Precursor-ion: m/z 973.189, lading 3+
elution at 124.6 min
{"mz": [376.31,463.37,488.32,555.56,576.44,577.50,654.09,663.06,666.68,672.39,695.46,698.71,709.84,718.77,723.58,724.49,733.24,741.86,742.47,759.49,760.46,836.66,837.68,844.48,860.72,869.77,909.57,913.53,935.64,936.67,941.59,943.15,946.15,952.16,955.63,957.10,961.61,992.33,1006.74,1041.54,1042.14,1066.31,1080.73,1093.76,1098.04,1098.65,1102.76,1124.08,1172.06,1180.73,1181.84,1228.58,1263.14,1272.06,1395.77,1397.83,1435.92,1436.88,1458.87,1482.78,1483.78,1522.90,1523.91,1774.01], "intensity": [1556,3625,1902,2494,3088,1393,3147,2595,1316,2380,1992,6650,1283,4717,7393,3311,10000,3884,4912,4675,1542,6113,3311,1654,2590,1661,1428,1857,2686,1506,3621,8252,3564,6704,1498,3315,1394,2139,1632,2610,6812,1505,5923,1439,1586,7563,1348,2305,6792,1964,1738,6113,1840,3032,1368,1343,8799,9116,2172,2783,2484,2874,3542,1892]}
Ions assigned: 376.31 is y1 +K(tmt); 463.37 is y2 +S; 576.44 is y3 +L; 723.58 is y4 +F; 836.66 is y5 +L; 935.64 is y6 +V; 1006.74 is y7 +A; 1093.76 is y8 +S; 1180.73 is y9 +S; 1435.92 is y12 +PGT; 718.77 is y12++; 1522.90 is y13 +S; 1124.08 is y21++; 672.39 is b4; 759.49 is b5 +S; 913.53 is b7 +PG; 555.56 is b9++ +PV; 663.06 is b11++ +SQ; 1395.77 is b12 +A; 698.71 is b12++; 1482.78 is b13 +S; 741.86 is b13++; 869.77 is b16++ +PGT; 992.33 is b19++ +SSA; 1041.54 is b20++ +V; 1098.04 is b21++ +L; 1172.06 is b22++ +F; 1228.58 is b23++ +L; 1272.06 is b24++ +S; 860.72 is b16-H2O++; 577.50 is y3 M+1; 724.49 is y4 M+1; 760.46 is b5 M+1; 837.68 is y5 M+1; 936.67 is y6 M+1; 1181.84 is y9 M+1; 1436.88 is y12 M+1; 1483.78 is b13 M+1
Match: (tmt)-SM(ox)AHSPGPVSQASPGTSSAVLFLSK(tmt) (confidence 99%)
Mods: a TMT 6/10/11-plex tag on the N-terminus, oxidation on M2 and a TMT 6/10/11-plex tag on K25; Formula: C122[13C]8H211N31[15N]2O40S; Theoretical neutral mass: 2916.5421 Da; Share of listed intensity explained: 59%; Bonds covered: 16 of 24; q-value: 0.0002; Source protein: [F-actin]-monooxygenase MICAL1 (MICAL1, Q8TDZ2); Residues: 613-637; Observed mass: 2916.545 Da; Residues whose order the peaks leave open: S1-H4, P6-G7, P8-V9, S10-Q11, P14-T16

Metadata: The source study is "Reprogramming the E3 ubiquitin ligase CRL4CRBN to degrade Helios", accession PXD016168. The specimen is from Homo sapiens. Sample details: run type: fraction series; strain: Jurkat; material: cells; health: T-cell acute lymphoblastic leukemia cell line; time: 4 hours; tmt channels: vehicle (DMSO) x3, ALV1 1 µM, ALV2 1 µM; fraction: 15. Cleaved with trypsin. Fragmentation by CID; spectra measured on Orbitrap Fusion Lumos. Fragment masses are of low resolution, good to about 0.5 m/z.